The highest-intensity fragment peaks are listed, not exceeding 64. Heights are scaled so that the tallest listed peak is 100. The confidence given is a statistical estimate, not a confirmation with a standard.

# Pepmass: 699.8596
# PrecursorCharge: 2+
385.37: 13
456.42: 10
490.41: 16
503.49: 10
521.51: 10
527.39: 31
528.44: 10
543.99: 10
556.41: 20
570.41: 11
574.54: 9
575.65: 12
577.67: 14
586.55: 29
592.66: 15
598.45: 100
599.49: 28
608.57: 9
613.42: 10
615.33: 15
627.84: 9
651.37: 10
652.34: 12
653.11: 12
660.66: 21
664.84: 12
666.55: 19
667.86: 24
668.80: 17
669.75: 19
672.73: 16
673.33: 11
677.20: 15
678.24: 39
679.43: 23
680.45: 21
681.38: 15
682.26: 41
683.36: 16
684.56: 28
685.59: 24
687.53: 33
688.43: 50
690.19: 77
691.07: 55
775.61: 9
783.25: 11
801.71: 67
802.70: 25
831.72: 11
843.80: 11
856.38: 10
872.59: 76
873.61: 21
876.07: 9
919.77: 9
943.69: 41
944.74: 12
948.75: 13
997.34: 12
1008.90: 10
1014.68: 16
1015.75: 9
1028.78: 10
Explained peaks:
m/z 490.41: y4+
m/z 801.71: y7+ +VPD
m/z 872.59: y8+ +A
m/z 943.69: y9+ +A
m/z 1014.68: y10+ +A
m/z 385.37: b4+
m/z 456.42: b5+ +A
m/z 527.39: b6+ +A
m/z 598.45: b7+ +A
m/z 528.44: b6+ isotope
m/z 599.49: b7+ isotope
m/z 802.70: y7+ isotope
m/z 873.61: y8+ isotope
m/z 944.74: y9+ isotope
m/z 1015.75: y10+ isotope
Match: DVVAAAAVPDVEDK
Probability: 0.99
Modifications: none
Error: +0.6 ppm
Intensity explained: 34%
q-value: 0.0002
From protein: Elongation factor Ts (SELMODRAFT_40704, D8T3V5)
Location: 312-325

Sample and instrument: Species sampled: Selaginella moellendorffii. Experimental condition: run type: fraction series; material: green tissue; extract: native protein extract, size exclusion chromatography; fraction: SEC fraction 04. The protease used was trypsin. The mass spectrometer was Orbitrap Fusion Lumos. MS2 resolution: low (0.5 m/z tolerance).